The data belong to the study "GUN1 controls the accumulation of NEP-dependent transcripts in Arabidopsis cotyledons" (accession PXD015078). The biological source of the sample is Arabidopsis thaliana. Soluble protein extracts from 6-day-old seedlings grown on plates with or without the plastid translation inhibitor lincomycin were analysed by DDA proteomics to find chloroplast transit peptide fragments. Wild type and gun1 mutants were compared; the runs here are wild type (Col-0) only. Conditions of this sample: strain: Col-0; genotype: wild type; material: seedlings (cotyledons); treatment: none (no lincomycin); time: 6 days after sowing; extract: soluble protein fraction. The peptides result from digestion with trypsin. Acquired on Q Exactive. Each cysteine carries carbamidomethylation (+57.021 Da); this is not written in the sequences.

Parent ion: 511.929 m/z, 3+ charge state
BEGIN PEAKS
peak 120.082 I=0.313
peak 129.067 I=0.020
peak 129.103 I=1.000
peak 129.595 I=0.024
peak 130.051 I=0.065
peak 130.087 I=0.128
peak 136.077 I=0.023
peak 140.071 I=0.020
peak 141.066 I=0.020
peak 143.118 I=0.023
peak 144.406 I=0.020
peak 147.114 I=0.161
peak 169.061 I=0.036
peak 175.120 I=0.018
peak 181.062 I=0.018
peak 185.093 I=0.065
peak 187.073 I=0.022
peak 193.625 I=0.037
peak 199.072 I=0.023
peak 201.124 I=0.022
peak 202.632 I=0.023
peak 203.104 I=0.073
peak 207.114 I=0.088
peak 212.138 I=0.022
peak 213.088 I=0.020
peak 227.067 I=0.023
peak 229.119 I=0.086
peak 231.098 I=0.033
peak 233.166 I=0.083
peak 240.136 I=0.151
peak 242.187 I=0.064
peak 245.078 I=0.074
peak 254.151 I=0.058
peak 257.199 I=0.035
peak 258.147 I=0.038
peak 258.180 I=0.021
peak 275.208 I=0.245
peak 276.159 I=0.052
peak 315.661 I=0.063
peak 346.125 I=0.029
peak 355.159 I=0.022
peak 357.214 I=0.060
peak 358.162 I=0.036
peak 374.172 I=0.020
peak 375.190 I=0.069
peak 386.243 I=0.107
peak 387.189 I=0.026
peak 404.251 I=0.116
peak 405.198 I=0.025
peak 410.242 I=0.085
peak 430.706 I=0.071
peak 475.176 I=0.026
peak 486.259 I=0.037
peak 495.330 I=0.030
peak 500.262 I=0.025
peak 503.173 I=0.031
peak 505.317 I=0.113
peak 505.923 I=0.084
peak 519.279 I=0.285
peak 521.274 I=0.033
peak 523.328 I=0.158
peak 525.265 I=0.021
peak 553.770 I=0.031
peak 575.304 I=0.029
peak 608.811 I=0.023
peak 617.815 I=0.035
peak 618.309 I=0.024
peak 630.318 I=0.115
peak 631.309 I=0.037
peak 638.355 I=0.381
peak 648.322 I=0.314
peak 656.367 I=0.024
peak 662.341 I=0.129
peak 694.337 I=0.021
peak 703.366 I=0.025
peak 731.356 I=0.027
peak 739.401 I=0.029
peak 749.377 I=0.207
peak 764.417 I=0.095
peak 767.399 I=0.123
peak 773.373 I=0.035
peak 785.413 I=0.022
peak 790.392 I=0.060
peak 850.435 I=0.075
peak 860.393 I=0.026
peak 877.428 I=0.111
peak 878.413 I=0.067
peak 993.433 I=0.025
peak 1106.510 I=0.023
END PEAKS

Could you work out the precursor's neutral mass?
The m/z less the proton mass (1.00728), all multiplied by 3, is 1532.765 Da.

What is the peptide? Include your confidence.
EGLKLDETEDEKK
Estimated probability: 99%

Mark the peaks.
  129.10 y1-18
  129.60 y2-17^2+
  130.09 y1-17
  147.11 y1
  169.06 b2-18
  187.07 b2
  193.63 y3-18^2+
  201.12 int(LD-28)
  202.63 y3^2+
  203.10 int(ET-28)
  213.09 int(ET-18)
  227.07 int(DE-18)
  229.12 int(LD)
  231.10 int(ET)
  240.14 int(EK-18)
  242.19 int(LK)
  245.08 int(DE)
  257.20 y2-18
  258.15 int(EK)
  258.18 y2-17
  275.21 y2
  315.66 y5-18^2+
  346.13 int(DET)
  357.21 int(KLD)
  358.16 int(LDE)
  375.19 y6^2+
  386.24 y3-18
  404.25 y3
  410.24 b4-18
  430.71 y7-18^2+
  486.26 int(KLDE)
  505.92 parent-18^3+
  519.28 y4
  523.33 b5-18
  553.77 y9^2+
  608.81 y10-18^2+
  617.82 y10^2+
  630.32 y5-18
  631.31 y5-17
  638.36 b6-18
  648.32 y5
  656.37 b6
  694.34 b12^2+
  731.36 y6-18
  749.38 y6
  767.40 b7-18
  785.41 b7
  860.39 y7-18
  878.41 y7
  993.43 y8
  1106.51 y9

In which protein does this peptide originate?
Heat shock protein 90-2 (HSP90-2, P55737), residues 518 to 530; it is shared, with other genes numbering 7.

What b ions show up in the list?
b2, b6, b7 and b12.

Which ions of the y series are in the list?
y1, y2, y3, y4, y5, y6, y7, y8, y9 and y10.

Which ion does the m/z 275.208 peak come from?
Identity of m/z 275.208: y2 - the last 2 residues (KK), charge 1+.